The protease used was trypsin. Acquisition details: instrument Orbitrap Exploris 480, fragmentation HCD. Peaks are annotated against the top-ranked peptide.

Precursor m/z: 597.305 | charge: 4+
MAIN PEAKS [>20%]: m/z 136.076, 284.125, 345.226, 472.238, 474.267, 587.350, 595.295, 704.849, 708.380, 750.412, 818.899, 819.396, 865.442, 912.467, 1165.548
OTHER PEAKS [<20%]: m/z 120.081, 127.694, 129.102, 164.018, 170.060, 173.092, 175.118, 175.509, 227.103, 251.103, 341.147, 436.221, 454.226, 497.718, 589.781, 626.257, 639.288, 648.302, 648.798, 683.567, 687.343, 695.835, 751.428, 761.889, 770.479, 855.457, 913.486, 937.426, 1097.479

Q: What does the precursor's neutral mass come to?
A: It is 2385.191 Da, since (m/z − 1.00728) × 4 gives that value.

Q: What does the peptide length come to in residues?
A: Residues: 20.

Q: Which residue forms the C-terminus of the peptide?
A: Arginine [R].

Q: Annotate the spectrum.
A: immonium F at 120.081, immonium Y at 136.076, y1 at 175.118, y3 at 345.226, b4-H2O at 454.226, b4 at 472.238, y4 at 474.267, y5 at 587.350, int. PDEHF at 626.257, b11-H2O²⁺ at 639.288, b11²⁺ at 648.302, b11²⁺ iso1 at 648.798, b12-H2O²⁺ at 695.835, b12²⁺ at 704.849, y6 at 750.412, b14²⁺ at 818.899, b14²⁺ iso1 at 819.396, y7 at 865.442, b9 at 1097.479

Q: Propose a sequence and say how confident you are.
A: EDKVPDEHFPTLLDYLEGLR
Reliability: very strong
Close rivals: none